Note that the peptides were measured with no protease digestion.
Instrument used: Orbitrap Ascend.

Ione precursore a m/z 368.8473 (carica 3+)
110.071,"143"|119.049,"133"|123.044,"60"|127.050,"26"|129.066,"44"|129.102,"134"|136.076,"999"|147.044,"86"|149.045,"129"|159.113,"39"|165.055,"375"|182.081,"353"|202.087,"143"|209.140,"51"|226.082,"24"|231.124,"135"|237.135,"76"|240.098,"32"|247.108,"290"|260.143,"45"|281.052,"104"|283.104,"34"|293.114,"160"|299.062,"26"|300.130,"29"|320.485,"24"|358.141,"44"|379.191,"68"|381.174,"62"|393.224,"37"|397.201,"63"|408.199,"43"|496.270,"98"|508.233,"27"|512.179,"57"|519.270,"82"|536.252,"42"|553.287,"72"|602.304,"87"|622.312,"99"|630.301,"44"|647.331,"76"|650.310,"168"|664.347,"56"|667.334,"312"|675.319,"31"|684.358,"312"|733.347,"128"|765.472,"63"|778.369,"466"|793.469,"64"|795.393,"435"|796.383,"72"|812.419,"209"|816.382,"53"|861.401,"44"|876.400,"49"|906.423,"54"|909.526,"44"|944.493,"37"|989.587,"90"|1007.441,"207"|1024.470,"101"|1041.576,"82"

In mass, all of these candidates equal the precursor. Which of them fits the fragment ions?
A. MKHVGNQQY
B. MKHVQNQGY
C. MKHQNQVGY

(A)

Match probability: 98%
Assigned peaks: 182.08: y1, 260.14: b2, 397.20: b3, 496.27: b4, 553.29: b5, 667.33: b6, 795.39: b7, 293.11: y2-NH3, 379.19: b3-H2O, 650.31: b6-NH3, 778.37: b7-NH3, 906.42: b8-NH3, 209.14: int HV-CO, 237.14: int HV, 300.13: int GNQ, 408.20: int HVGN, 110.07: H immonium, 136.08: Y immonium